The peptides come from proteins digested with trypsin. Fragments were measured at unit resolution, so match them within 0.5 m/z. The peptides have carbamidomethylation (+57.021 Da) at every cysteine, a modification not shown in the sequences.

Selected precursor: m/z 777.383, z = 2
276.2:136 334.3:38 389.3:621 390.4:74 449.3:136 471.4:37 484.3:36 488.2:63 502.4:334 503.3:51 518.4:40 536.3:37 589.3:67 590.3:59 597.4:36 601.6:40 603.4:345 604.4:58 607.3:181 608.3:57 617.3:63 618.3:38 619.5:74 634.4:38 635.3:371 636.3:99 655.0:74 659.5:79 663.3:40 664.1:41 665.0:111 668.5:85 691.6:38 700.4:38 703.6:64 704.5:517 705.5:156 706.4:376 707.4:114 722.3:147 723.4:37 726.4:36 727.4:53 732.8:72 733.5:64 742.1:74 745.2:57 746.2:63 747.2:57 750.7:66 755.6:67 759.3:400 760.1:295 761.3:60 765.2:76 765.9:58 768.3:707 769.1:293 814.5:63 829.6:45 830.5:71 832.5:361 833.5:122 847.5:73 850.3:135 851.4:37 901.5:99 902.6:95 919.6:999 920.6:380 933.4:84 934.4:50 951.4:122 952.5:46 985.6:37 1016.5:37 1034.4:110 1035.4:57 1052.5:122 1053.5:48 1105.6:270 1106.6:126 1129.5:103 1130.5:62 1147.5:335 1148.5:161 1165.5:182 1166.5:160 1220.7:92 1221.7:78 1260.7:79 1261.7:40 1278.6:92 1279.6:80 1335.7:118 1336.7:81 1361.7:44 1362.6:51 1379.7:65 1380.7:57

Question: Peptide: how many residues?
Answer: The peptide has 13 residues.

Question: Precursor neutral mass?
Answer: Computed: 1552.751 Da. Method: (m/z − 1.00728) × 2.

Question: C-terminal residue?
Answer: It is arginine (R).

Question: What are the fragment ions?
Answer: y2 = 276.2, b3 = 334.3, y3 = 389.3, y3 isotope = 390.4, b4 = 449.3, y4-H2O = 484.3, y4 = 502.4, y4 isotope = 503.3, y5 = 603.4, y5 isotope = 604.4, a5 = 607.3, b5-H2O = 617.3, b5 = 635.3, b5 isotope = 636.3, y11^2 = 668.5, y6 = 704.5, y6 isotope = 705.5, b6 = 722.3, b6 isotope = 723.4, p-H2O^2 = 768.3, y7-H2O = 814.5, y7 = 832.5, y7 isotope = 833.5, b7 = 850.3, b7 isotope = 851.4, y8-H2O = 901.5, y8 = 919.6, y8 isotope = 920.6, b8-H2O = 933.4, b8 = 951.4, b8 isotope = 952.5, b9 = 1052.5, b9 isotope = 1053.5, y9 = 1105.6, y9 isotope = 1106.6, b10-H2O = 1147.5, b10 = 1165.5, b10 isotope = 1166.5, y10 = 1220.7, y10 isotope = 1221.7, b11-H2O = 1260.7, b11 = 1278.6, b11 isotope = 1279.6, y11 = 1335.7, y11 isotope = 1336.7, b12-H2O = 1361.7, b12-NH3 = 1362.6, b12 = 1379.7, b12 isotope = 1380.7

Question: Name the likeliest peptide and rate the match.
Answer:
  AFDDWSQTTILTR (firm, 99%)

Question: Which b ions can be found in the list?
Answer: b3, b4, b5, b6, b7, b8, b9, b10, b11 and b12.

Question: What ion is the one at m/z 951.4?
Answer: For m/z 951.4, the assignment is b8: the first 8 residues (AFDDWSQT), charge 1+.